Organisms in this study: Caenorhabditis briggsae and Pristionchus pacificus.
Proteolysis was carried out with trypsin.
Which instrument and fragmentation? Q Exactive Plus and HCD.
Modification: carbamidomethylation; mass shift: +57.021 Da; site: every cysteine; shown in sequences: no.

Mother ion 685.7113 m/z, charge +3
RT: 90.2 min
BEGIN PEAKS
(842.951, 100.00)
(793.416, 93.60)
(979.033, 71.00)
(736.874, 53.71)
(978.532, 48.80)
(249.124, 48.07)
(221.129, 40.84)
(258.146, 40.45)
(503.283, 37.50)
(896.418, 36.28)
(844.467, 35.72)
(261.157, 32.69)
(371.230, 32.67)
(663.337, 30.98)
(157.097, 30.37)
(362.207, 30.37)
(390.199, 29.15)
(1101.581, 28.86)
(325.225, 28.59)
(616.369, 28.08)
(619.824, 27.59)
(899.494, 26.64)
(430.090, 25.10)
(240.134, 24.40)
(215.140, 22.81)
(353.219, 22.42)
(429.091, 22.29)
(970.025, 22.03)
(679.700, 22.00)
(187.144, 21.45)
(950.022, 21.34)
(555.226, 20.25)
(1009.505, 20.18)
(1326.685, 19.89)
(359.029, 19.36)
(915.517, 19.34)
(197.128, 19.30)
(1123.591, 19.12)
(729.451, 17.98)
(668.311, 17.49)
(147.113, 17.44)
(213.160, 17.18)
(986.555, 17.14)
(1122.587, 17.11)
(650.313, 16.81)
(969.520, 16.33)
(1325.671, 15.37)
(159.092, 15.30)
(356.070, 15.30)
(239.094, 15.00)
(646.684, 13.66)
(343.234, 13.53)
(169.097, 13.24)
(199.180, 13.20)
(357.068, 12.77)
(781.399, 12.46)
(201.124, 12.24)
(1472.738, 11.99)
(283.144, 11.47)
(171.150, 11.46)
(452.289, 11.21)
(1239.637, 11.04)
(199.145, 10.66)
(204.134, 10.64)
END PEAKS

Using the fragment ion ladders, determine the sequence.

Charge 3+ and m/z 685.7113 put the neutral mass of the precursor at 2054.112 Da.

y-ion ladder, read starting at the C-terminus, from H2O plus a proton (19.018):
y1 147.113: +128.095 = K
y2 204.134: +57.021 = G
y3 261.157: +57.023 = G
y4 390.199: +129.042 = E
y5 503.283: +113.084 = L/I
y6 616.369: +113.086 = L/I
y7 729.451: +113.082 = L/I
y(n) 915.517: +186.066 = possibly W, or A + D, or E + G (order not shown)
y(n) 986.555: +71.038 = A
y(n) 1101.581: +115.026 = D
y(n) 1325.671: +224.090 = possibly H + S (order not shown)
y(n) 1472.738: +147.067 = F
Delta (MH+ - last y): 582.38 = an unassigned stretch

b-ion series, N-terminus onward, starting at 1.007 (a proton):
b(n) 157.097: +156.090 = possibly R, or G + V (order not shown)
b(n) 258.146: +101.049 = T
b(n) 371.230: +113.084 = L/I

b 371.230 plus y 1472.738 differs from the neutral mass plus two protons by 212.16 = possibly L/I + V (order not shown)

Together the steps give <156.090>TL<212.16>F<224.090>DA<186.066>LLLEGGK, with each open stretch written as its mass. Any L could be I.

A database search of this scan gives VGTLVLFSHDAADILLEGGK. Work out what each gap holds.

156.090: VG, 156.090 by calculation
212.16: VL, 212.152 by calculation
224.090: SH, 224.091 by calculation
186.066: AD, 186.064 by calculation
Total: 2054.105 Da calculated, 2054.112 Da from the precursor.

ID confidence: confident
Assigned peaks:
| m/z | ion |
|---|---|
| 842.951 | y(16)++ |
| 793.416 | y(15)++ |
| 979.033 | y(19)++ M+1 |
| 736.874 | y(14)++ |
| 978.532 | y(19)++ |
| 258.146 | b(3) |
| 503.283 | y(5) |
| 261.157 | y(3) |
| 371.230 | b(4) |
| 663.337 | y(13)++ |
| 157.097 | b(2) |
| 390.199 | y(4) |
| 1101.581 | y(11) |
| 616.369 | y(6) |
| 619.824 | y(12)++ |
| 899.494 | y(17)++ |
| 240.134 | b(3)-H2O |
| 215.140 | int. TL |
| 353.219 | b(4)-H2O |
| 679.700 | precursor-H2O+++ |
| 187.144 | int. TL-CO |
| 950.022 | y(18)++ |
| 1326.685 | y(13) M+1 |
| 915.517 | y(9) |
| 197.128 | int. TL-H2O |
| 1123.591 | b(11)-H2O M+1 |
| 729.451 | y(7) |
| 147.113 | y(1) |
| 213.160 | int. LV |
| 986.555 | y(10) |
| 1122.587 | b(11)-H2O |
| 969.520 | y(10)-NH3 |
| 1325.671 | y(13) |
| 343.234 | a(4) |
| 1472.738 | y(14) |
| 452.289 | b(5)-H2O |
| 204.134 | y(2) |